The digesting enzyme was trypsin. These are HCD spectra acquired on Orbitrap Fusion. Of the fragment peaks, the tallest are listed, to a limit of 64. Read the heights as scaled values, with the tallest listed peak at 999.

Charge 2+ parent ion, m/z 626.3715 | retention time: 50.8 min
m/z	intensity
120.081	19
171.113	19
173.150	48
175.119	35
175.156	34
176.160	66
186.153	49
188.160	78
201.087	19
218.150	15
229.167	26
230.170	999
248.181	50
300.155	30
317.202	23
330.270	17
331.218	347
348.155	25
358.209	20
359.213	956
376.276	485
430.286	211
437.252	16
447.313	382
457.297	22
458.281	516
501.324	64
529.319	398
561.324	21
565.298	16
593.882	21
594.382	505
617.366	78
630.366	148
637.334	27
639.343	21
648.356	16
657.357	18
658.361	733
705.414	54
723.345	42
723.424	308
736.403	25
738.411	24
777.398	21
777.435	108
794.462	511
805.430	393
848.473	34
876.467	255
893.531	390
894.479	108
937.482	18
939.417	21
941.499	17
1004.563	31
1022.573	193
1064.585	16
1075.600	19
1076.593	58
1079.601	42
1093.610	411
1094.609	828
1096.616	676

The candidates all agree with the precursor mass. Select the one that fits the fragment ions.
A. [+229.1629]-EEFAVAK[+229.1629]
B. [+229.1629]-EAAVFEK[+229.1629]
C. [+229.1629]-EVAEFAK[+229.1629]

C

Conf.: 0.99
Explained peaks: cleaved tag 230.170 | b1 359.213 | b4 658.361 | b2 458.281 | y5 794.462 | y3 594.382 | y1 376.276 | b3 529.319 | b5 805.430 | y6 893.531 | y2 447.313 | a1 331.218 | y4 723.424 | b6 876.467 | a2 430.286 | a4 630.366 | y5-NH3 777.435 | precursor-H2O 2+ 617.366 | a3 501.324 | y4-H2O 705.414 | a6 848.473 | int(VAE) 300.155 | int(AEF) 348.155 | F immonium 120.081 | int(VA) 171.113 | int(AE) 201.087